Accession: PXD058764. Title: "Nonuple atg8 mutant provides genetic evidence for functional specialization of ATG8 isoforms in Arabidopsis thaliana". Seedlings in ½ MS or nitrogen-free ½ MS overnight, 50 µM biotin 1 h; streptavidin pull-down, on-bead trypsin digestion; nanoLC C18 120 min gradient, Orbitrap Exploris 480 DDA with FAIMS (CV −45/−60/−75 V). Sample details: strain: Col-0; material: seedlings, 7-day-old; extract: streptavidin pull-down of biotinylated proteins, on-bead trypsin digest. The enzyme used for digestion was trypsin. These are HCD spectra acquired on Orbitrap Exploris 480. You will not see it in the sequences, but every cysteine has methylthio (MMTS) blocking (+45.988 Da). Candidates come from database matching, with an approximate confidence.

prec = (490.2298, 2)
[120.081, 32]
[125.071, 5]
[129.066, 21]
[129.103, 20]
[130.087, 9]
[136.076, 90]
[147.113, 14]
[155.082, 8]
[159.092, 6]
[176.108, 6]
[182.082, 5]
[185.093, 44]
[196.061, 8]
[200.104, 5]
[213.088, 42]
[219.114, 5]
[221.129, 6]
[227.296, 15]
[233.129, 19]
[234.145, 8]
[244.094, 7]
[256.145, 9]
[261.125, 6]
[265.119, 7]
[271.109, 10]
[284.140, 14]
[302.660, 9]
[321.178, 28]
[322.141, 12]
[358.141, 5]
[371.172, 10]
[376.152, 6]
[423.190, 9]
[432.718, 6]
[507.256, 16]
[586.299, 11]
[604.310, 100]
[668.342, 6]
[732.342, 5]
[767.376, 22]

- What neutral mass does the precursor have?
  In daltons, 978.445, from (m/z − 1.00728) × 2.

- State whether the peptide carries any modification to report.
  No, nothing to report.

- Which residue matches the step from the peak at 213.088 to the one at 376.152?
  The two peaks differ by 163.064; this matches tyrosine (Y), residue mass 163.063.

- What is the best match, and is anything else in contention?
  DPYPWSSK - 99%

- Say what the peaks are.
  - y1-H2O, 129.103
- y1-NH3, 130.087
- Imm-Y, 136.076
- y1, 147.113
- Imm-W, 159.092
- a2, 185.093
- b2, 213.088
- int(PY-CO), 233.129
- y2, 234.145
- int(PW-CO), 256.145
- int(PY), 261.125
- int(PW), 284.140
- y5++, 302.660
- y3, 321.178
- b3-H2O, 358.141
- int(PWS), 371.172
- b3, 376.152
- y7++, 432.718
- y4, 507.256
- y5-H2O, 586.299
- y5, 604.310
- y6, 767.376

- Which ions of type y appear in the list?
  y1, y2, y3, y4, y5, y6 and y7.

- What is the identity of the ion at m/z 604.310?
  The peak at m/z 604.310 is assigned to y5, which represents the last 5 residues (PWSSK), charge 1+.

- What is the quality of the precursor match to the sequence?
  Calc. m/z 490.2296, error +0.4 ppm.

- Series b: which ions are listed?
  b2 and b3.